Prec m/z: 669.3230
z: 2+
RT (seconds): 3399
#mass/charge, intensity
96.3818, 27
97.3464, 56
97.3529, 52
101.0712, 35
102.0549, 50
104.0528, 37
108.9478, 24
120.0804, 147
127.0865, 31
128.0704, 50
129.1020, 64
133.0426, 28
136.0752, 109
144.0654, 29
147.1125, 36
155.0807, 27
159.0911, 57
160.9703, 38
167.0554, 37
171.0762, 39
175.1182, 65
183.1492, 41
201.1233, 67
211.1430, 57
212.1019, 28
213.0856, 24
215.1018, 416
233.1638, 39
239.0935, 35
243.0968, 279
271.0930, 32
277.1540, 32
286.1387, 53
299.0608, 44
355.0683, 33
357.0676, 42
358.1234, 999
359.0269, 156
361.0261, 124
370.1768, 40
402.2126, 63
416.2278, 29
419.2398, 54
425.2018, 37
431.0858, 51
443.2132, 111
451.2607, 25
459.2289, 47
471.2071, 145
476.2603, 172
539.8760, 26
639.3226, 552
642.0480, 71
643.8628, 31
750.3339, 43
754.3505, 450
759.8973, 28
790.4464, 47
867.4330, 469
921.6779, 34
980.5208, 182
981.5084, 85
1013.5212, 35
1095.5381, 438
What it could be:
- (+26.02)-SEDLLDYGPFR (good, 85%)
- another sequence or form (speculative, 15%)
Explained intensity: 71% | Backbone bonds with an ion: 8 of 10 | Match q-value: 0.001 | Organism: Canis lupus | Observed mass: 1336.631 Da
What each peak is:
102.0549  Imm-E
120.0804  Imm-F
127.0865  GP-CO internal
136.0752  Imm-Y
155.0807  GP internal
175.1182  y1
215.1018  a2
243.0968  b2
358.1234  b3
402.2126  y3-NH3
419.2398  y3
443.2132  a4
459.2289  y4-NH3
471.2071  b4
476.2603  y4
639.3226  y5
754.3505  y6
867.4330  y7
980.5208  y8
1095.5381  y9

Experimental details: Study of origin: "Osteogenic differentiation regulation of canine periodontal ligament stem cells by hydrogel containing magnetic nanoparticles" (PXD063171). Organism: Canis lupus lupus. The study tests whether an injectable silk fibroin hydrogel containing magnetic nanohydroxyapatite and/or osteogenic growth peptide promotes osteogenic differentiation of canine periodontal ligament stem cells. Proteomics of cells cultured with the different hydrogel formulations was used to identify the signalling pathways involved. Sample conditions: material: periodontal ligament stem cells. Enzyme: trypsin. Analysis was carried out on Q Exactive.